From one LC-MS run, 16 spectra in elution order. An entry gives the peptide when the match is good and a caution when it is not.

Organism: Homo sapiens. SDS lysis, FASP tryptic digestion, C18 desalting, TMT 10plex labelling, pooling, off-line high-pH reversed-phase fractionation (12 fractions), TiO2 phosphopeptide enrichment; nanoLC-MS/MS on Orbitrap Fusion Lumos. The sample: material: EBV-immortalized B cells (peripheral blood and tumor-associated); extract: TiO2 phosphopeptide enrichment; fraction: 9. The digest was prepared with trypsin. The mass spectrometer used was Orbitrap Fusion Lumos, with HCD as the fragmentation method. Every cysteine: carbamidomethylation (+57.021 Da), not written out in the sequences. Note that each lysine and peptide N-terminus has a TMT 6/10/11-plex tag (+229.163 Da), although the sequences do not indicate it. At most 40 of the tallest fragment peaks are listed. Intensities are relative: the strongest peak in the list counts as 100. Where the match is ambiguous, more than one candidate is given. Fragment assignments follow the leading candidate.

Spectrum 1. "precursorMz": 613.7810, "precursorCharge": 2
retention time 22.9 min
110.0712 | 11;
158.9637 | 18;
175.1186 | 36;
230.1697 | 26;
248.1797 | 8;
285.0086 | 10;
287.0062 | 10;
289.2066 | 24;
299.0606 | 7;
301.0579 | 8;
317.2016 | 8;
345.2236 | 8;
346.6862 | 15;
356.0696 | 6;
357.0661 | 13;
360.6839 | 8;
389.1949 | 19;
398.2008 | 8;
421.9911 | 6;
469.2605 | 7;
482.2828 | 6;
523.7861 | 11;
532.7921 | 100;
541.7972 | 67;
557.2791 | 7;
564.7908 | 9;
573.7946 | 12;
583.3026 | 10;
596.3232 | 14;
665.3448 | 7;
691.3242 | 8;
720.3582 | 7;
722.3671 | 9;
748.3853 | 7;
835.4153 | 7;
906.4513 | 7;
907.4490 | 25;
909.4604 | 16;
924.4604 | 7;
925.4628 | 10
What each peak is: 175.1186 = y1 +R, 345.2236 = y3 +GL, 482.2828 = y4 +H, 596.3232 = y6 +GG, 317.2016 = b1 +S, 665.3448 = y7-98, 289.2066 = a1, 564.7908 = precursor-98^2, 110.0712 = imm(H), 230.1697 = whole tag
Plausible peptides:
- SM(ox)S(ph)GGHGLR (confidence 0.98)

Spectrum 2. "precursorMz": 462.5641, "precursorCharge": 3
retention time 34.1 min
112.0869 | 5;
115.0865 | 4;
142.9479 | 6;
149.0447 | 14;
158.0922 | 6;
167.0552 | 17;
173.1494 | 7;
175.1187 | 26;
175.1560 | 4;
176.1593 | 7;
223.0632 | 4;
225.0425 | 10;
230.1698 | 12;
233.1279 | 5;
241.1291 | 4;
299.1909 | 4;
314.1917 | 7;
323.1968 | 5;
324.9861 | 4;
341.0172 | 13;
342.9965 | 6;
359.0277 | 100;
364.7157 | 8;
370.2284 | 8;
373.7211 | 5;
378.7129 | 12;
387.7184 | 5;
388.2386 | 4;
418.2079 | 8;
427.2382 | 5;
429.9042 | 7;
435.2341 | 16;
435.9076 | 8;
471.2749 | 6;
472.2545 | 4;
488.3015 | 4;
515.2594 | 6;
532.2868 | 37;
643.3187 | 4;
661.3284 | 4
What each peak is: 175.1187 = y1 +R, 435.2341 = y3 +PY, 532.2868 = y4 +P, 661.3284 = y5 +E, 158.0922 = y1-17, 418.2079 = y3-17, 515.2594 = y4-17, 643.3187 = y5-18, 370.2284 = b2-98, 471.2749 = b3-98, 314.1917 = b4-98^2, 378.7129 = b5-98^2, 427.2382 = b6-98^2, 429.9042 = precursor-98^3, 112.0869 = imm(R-17), 230.1698 = whole tag
Plausible peptides:
- S(ph)ATREPPYR (confidence 0.50)
- SAT(ph)REPPYR (confidence 0.50)
These differ only in where the modification sits.

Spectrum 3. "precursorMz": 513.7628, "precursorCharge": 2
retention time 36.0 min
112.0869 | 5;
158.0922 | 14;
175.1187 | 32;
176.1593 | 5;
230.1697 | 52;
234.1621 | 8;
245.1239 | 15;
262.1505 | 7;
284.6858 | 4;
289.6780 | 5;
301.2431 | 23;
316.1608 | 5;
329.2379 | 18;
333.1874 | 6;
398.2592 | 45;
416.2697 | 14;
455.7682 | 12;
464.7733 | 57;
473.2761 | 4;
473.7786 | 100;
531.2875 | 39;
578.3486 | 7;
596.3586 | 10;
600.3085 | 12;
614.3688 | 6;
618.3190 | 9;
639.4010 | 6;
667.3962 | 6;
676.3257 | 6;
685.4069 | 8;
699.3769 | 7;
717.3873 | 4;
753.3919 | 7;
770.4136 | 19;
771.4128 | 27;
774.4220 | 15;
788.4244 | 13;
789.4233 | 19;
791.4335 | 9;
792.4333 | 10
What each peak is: 175.1187 = y1 +R, 262.1505 = y2 +S, 333.1874 = y3 +A, 531.2875 = y5 +PT, 329.2379 = b1 +V, 158.0922 = y1-17, 245.1239 = y2-17, 316.1608 = y3-17, 600.3085 = y6-98, 398.2592 = b2-98, 596.3586 = b4-98, 676.3257 = b4-18, 667.3962 = b5-98, 301.2431 = a1, 464.7733 = precursor-98^2, 112.0869 = imm(R-17), 230.1697 = whole tag
Plausible peptides:
- VS(ph)PTASR (confidence 0.99)

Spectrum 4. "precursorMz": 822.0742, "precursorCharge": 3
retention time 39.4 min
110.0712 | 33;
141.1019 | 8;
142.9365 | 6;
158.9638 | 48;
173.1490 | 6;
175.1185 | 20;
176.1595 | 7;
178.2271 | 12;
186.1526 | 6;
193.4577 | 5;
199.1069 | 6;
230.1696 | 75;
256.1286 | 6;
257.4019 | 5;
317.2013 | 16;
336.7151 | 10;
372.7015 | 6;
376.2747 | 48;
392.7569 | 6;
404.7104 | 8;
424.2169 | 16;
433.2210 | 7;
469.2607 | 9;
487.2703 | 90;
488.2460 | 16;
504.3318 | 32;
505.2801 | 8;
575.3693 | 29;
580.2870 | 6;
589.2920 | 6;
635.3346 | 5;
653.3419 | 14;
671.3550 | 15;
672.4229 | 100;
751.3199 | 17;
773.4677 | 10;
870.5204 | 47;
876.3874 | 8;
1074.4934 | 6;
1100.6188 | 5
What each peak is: 376.2747 = y1 +K, 504.3318 = y2 +Q, 575.3693 = y3 +A, 672.4229 = y4 +P, 336.7151 = y4^2, 773.4677 = y5 +T, 870.5204 = y6 +P, 1100.6188 = y8 +TE, 317.2013 = b1 +S, 505.2801 = b3 +ST, 487.2703 = b3-18, 671.3550 = b5-98, 751.3199 = b5-18, 404.7104 = b6-98^2, 433.2210 = b7-98^2, 199.1069 = internal TP, 110.0712 = imm(H), 230.1696 = whole tag
Plausible peptides:
- SSTPS(ph)HGQTTATEPTPAQK (confidence 0.50)
- SST(ph)PSHGQTTATEPTPAQK (confidence 0.40)
- SS(ph)TPSHGQTTATEPTPAQK (confidence 0.10)
These differ only in where the modification sits.

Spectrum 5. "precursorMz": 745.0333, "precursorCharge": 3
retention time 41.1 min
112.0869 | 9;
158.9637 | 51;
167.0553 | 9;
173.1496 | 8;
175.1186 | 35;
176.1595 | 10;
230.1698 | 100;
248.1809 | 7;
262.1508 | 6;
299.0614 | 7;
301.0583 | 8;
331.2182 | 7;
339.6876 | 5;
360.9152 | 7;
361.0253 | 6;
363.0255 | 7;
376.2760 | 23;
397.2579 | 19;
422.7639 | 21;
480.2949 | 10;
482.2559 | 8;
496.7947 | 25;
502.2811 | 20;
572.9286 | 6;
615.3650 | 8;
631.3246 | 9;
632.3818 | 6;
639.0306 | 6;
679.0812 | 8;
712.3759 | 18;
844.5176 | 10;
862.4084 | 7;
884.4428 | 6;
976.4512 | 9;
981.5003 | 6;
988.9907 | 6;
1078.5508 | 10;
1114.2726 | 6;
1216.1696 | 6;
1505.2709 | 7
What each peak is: 175.1186 = y1 +R, 331.2182 = b1 +T, 502.2811 = b3 +GN, 631.3246 = b4 +E, 862.4084 = b7 +SGS, 976.4512 = b8 +N, 844.5176 = y6-98, 422.7639 = y6-98^2, 712.3759 = precursor-98^3, 112.0869 = imm(R-17), 230.1698 = whole tag
Plausible peptides:
- TGNESGSNLSDS(ph)GSVKR (confidence 0.50)
- TGNESGSNLSDSGS(ph)VKR (confidence 0.35)
These differ only in where the modification sits.

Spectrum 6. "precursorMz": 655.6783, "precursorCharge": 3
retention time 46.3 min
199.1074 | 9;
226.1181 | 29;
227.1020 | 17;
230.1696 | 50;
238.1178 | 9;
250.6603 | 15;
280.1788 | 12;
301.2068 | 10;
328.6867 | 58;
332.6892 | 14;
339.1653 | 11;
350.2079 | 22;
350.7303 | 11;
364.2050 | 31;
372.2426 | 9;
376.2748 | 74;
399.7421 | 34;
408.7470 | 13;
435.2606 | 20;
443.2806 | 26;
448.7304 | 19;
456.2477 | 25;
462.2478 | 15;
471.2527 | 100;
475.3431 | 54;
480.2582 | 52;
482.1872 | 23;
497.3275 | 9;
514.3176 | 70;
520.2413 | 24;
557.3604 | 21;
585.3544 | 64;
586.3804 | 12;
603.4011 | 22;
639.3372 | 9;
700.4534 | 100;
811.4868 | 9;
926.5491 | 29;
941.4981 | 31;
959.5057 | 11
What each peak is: 376.2748 = y1 +K, 475.3431 = y2 +V, 603.4011 = y3 +Q, 700.4534 = y4 +P, 350.7303 = y4^2, 926.5491 = y6 +PE, 250.6603 = b2^2 +NR, 520.2413 = b7^2, 586.3804 = y3-17, 811.4868 = y5-18, 328.6867 = b4-98^2, 364.2050 = b5-98^2, 941.4981 = b7-98, 471.2527 = b7-98^2, 199.1074 = internal PE-28, 226.1181 = internal PQ, 227.1020 = internal PE, 230.1696 = whole tag
Plausible peptides:
- NRSS(ph)AVDPEPQVK (confidence 0.75)
- NRS(ph)SAVDPEPQVK (confidence 0.20)
These differ only in where the modification sits.

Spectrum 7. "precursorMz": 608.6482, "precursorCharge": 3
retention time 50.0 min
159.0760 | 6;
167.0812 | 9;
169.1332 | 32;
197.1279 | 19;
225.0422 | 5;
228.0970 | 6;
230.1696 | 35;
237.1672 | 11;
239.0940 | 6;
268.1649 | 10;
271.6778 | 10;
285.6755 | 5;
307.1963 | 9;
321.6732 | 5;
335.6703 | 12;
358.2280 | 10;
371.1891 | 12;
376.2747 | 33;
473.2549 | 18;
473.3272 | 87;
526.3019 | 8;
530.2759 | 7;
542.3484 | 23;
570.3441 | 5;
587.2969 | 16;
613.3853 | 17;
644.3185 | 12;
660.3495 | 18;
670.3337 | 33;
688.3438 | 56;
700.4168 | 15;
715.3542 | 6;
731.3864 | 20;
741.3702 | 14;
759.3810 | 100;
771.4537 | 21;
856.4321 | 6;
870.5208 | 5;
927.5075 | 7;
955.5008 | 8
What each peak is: 376.2747 = y1 +K, 473.3272 = y2 +P, 237.1672 = y2^2, 358.2280 = b1 +Q, 473.2549 = b2 +D, 530.2759 = b3 +G, 587.2969 = b4 +G, 688.3438 = b5 +T, 759.3810 = b6 +A, 856.4321 = b7 +P, 955.5008 = b8 +V, 542.3484 = y3-98, 271.6778 = y3-98^2, 613.3853 = y4-98, 307.1963 = y4-98^2, 700.4168 = y5-98, 771.4537 = y6-98, 870.5208 = y7-98, 670.3337 = b5-18, 741.3702 = b6-18, 660.3495 = a5, 731.3864 = a6, 927.5075 = a8, 159.0760 = internal GT, 169.1332 = internal PV-28, 197.1279 = internal PV, 268.1649 = internal APV, 230.1696 = whole tag
Plausible peptides:
- QDGGTAPVASAS(ph)PK (confidence 0.99)

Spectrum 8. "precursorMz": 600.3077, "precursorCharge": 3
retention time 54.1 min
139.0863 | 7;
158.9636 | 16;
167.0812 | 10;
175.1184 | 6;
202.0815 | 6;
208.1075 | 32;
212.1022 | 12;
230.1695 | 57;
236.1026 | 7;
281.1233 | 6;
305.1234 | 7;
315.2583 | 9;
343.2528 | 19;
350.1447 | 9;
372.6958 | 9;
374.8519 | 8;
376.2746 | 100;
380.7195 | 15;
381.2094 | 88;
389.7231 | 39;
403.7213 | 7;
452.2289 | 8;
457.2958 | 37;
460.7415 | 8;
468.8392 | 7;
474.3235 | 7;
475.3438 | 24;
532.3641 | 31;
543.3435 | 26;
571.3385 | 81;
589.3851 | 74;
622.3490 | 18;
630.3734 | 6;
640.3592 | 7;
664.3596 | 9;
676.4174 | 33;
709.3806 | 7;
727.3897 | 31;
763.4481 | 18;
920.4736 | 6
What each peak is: 376.2746 = y1 +K, 475.3438 = y2 +V, 532.3641 = y3 +G, 589.3851 = y4 +G, 676.4174 = y5 +S, 763.4481 = y6 +S, 343.2528 = b1 +L, 457.2958 = b2 +N, 571.3385 = b3 +N, 640.3592 = b4-18, 727.3897 = b5-98, 315.2583 = a1, 543.3435 = a3, 202.0815 = internal NS, 212.1022 = internal PN, 230.1695 = whole tag
Plausible peptides:
- LNNSS(ph)PNSSGGVK (confidence 0.75)
- LNNS(ph)SPNSSGGVK (confidence 0.20)
These differ only in where the modification sits.

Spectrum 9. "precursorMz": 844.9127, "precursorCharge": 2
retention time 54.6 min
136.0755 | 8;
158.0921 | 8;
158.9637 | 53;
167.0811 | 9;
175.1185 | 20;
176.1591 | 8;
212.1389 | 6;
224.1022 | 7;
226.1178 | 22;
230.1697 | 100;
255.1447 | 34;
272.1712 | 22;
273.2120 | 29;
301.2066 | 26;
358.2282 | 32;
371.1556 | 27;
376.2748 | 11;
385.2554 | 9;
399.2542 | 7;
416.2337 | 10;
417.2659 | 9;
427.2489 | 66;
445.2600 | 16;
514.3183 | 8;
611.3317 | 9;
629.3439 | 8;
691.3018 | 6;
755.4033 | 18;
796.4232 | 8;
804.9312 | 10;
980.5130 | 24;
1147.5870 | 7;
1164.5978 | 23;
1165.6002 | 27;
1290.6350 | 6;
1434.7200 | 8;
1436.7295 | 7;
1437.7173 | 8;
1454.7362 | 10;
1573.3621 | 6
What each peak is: 175.1185 = y1 +R, 272.1712 = y2 +P, 385.2554 = y3 +L, 755.4033 = y7, 980.5130 = y9 +PQ, 1164.5978 = y11 +PS, 301.2066 = b1 +A, 358.2282 = b2 +G, 158.0921 = y1-17, 255.1447 = y2-17, 1290.6350 = y13-98, 427.2489 = b3-98, 611.3317 = b5-98, 691.3018 = b5-18, 273.2120 = a1, 226.1178 = internal PQ, 371.1556 = internal PSGE, 230.1697 = whole tag, 1165.6002 = y11 iso1
Plausible peptides:
- AGS(ph)PSPQPSGELPR (confidence 0.98)

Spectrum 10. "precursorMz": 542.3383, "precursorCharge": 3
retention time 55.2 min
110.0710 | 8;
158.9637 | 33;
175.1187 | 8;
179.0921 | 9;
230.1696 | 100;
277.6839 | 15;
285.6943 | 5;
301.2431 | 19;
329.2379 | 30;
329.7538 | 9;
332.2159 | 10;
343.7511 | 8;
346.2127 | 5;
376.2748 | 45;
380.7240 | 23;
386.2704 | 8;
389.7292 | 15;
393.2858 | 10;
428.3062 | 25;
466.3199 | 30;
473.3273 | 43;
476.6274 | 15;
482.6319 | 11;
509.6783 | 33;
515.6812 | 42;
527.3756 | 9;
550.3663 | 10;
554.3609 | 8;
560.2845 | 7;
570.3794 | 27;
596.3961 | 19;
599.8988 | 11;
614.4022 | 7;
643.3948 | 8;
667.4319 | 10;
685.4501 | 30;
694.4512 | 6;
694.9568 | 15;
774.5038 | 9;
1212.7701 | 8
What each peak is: 376.2748 = y1 +K, 466.3199 = y4^2 +PTK, 329.2379 = b1 +V, 428.3062 = b2 +V, 527.3756 = b3 +V, 550.3663 = y6-98^2, 599.8988 = y7-98^2, 596.3961 = b4-98, 301.2431 = a1, 509.6783 = precursor-98^3, 230.1696 = whole tag
Plausible peptides:
- VVVS(ph)PTKK (confidence 0.98)

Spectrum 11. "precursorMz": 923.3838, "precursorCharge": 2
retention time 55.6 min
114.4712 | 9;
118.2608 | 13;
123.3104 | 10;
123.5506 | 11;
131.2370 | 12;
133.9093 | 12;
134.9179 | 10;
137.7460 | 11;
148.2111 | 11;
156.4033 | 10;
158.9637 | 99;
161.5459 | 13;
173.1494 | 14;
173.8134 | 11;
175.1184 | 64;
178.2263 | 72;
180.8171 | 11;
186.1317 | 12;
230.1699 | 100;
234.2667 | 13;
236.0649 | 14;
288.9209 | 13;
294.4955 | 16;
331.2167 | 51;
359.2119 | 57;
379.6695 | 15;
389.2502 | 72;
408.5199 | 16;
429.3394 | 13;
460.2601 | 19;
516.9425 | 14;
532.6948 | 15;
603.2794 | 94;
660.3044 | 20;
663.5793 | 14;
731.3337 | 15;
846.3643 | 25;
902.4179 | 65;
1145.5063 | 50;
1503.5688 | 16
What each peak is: 175.1184 = y1 +R, 389.2502 = y3 +LT, 359.2119 = b1 +E, 603.2794 = b3 +ED, 660.3044 = b4 +G, 731.3337 = b5 +A, 846.3643 = b6 +D, 902.4179 = y8-98, 1145.5063 = y11-98, 331.2167 = a1, 460.2601 = a2, 230.1699 = whole tag
Plausible peptides:
- EEDGADAS(ph)EEDLTR (confidence 0.98)

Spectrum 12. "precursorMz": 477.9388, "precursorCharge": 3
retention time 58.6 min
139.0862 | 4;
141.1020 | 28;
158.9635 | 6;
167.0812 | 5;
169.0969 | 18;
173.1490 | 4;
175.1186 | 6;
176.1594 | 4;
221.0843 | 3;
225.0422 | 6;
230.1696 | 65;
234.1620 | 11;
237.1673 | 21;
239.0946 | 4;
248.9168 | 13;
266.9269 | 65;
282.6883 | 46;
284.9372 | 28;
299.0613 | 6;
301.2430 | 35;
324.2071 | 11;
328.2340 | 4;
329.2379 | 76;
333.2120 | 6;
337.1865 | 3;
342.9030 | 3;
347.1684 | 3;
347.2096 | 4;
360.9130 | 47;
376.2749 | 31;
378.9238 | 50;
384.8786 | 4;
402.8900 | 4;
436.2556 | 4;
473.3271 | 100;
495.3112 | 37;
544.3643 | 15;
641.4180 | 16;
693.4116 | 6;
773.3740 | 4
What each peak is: 376.2749 = y1 +K, 473.3271 = y2 +P, 237.1673 = y2^2, 544.3643 = y3 +A, 641.4180 = y4 +P, 329.2379 = b1 +V, 495.3112 = b3-98, 693.4116 = b5-98, 773.3740 = b5-18, 301.2430 = a1, 141.1020 = internal PA-28, 169.0969 = internal PA, 230.1696 = whole tag
Plausible peptides:
- VPS(ph)PTPAPK (confidence 0.95)

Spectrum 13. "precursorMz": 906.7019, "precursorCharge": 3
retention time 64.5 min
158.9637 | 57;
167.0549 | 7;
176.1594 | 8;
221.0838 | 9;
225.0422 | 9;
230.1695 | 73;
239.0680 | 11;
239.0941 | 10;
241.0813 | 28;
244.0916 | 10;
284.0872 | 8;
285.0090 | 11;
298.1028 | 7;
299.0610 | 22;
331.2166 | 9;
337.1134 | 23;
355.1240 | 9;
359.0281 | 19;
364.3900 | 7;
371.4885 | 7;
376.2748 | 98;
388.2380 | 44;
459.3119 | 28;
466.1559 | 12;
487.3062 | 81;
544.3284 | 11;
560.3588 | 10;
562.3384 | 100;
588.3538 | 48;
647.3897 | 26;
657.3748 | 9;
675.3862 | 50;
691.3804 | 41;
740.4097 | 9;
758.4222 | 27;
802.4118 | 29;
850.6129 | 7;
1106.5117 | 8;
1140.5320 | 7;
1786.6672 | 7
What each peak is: 376.2748 = y1 +K, 562.3384 = y3 +GE, 691.3804 = y4 +E, 1106.5117 = y8, 331.2166 = b1 +T, 388.2380 = b2 +G, 487.3062 = b3 +V, 588.3538 = b4 +T, 675.3862 = b5 +S, 544.3284 = y3-18, 802.4118 = y5-17, 657.3748 = b5-18, 758.4222 = b6-18, 459.3119 = a3, 560.3588 = a4, 647.3897 = a5, 244.0916 = internal DQ, 230.1695 = whole tag
Plausible peptides:
- TGVTSTS(ph)DS(ph)EEEGDDQEGEK (confidence 0.40)
- TGVTST(ph)S(ph)DSEEEGDDQEGEK (confidence 0.25)
- TGVTST(ph)SDS(ph)EEEGDDQEGEK (confidence 0.20)
- something else (confidence 0.15)
These differ only in where the modification sits.

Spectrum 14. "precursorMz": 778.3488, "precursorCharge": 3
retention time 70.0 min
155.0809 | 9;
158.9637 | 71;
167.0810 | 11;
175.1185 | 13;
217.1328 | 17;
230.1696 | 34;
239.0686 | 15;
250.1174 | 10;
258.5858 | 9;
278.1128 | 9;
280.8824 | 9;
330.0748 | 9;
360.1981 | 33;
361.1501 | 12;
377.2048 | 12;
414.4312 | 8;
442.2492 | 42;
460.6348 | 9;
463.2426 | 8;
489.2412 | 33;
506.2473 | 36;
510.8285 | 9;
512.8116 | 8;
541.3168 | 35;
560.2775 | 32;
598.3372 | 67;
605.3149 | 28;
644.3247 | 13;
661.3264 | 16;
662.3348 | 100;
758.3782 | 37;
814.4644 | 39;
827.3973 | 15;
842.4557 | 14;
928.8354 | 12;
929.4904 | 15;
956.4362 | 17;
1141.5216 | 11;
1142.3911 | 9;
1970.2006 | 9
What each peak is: 175.1185 = y1 +R, 360.1981 = y3 +NA, 489.2412 = y4 +E, 560.2775 = y5 +A, 661.3264 = y6 +T, 758.3782 = y7 +P, 377.2048 = b1 +M(ox), 506.2473 = b2 +E, 605.3149 = b3 +V, 662.3348 = b4 +G, 827.3973 = y8-98, 956.4362 = y9-98, 1141.5216 = y11-98, 442.2492 = b2-64, 541.3168 = b3-64, 598.3372 = b4-64, 644.3247 = b4-18, 842.4557 = b6-64, 929.4904 = b7-64, 155.0809 = internal GP, 230.1696 = whole tag
Plausible peptides:
- M(ox)EVGPFSTGQES(ph)PTAENAR (confidence 0.99)

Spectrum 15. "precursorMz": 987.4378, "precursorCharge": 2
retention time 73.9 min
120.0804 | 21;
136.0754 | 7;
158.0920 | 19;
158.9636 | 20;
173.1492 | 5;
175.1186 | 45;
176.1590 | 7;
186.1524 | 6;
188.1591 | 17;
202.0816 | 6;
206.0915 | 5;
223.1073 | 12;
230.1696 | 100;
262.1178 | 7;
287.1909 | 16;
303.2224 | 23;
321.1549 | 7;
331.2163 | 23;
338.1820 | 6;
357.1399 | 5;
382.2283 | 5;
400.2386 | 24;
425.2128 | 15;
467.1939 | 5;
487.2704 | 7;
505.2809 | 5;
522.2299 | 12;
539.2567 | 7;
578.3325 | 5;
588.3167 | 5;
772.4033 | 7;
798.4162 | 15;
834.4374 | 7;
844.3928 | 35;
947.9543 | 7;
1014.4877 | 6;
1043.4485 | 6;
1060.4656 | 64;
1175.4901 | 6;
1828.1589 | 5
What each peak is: 175.1186 = y1 +R, 338.1820 = y2 +Y, 425.2128 = y3 +S, 539.2567 = y4 +N, 844.3928 = y7 +GTF, 1060.4656 = y9 +SE, 1175.4901 = y10 +D, 331.2163 = b1 +T, 505.2809 = b3 +SS, 158.0920 = y1-17, 321.1549 = y2-17, 522.2299 = y4-17, 1043.4485 = y9-17, 400.2386 = b2-18, 487.2704 = b3-18, 588.3167 = b4-98, 303.2224 = a1, 202.0816 = internal NS, 262.1178 = internal FN, 120.0804 = imm(F), 136.0754 = imm(Y), 230.1696 = whole tag
Plausible peptides:
- TSST(ph)LDSEGTFNSYR (confidence 0.80)
- TS(ph)STLDSEGTFNSYR (confidence 0.10)
- TSS(ph)TLDSEGTFNSYR (confidence 0.05)
These differ only in where the modification sits.

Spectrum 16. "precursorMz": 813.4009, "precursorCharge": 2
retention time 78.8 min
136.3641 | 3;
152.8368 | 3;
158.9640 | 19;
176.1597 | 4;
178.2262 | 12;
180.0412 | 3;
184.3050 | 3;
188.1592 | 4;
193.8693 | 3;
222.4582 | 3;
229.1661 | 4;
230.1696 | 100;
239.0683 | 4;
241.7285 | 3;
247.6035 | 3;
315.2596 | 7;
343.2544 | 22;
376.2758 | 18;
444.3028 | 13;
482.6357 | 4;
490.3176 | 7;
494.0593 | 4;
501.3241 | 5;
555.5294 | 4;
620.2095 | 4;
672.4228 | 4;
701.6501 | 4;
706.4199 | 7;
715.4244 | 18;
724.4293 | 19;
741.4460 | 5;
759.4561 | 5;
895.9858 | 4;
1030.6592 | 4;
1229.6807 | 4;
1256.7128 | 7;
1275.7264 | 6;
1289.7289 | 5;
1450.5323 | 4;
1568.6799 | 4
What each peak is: 376.2758 = y1 +K, 490.3176 = y2 +N, 343.2544 = b1 +L, 444.3028 = b2 +T, 501.3241 = b3 +G, 672.4228 = y4-98, 759.4561 = y5-98, 315.2596 = a1, 230.1696 = whole tag
Plausible peptides:
- LTGS(ph)TSS(ph)LNK (confidence 0.45)
- LTGST(ph)SS(ph)LNK (confidence 0.25)
- LTGS(ph)TS(ph)SLNK (confidence 0.10)
- LTGST(ph)S(ph)SLNK (confidence 0.10)
These differ only in where the modification sits.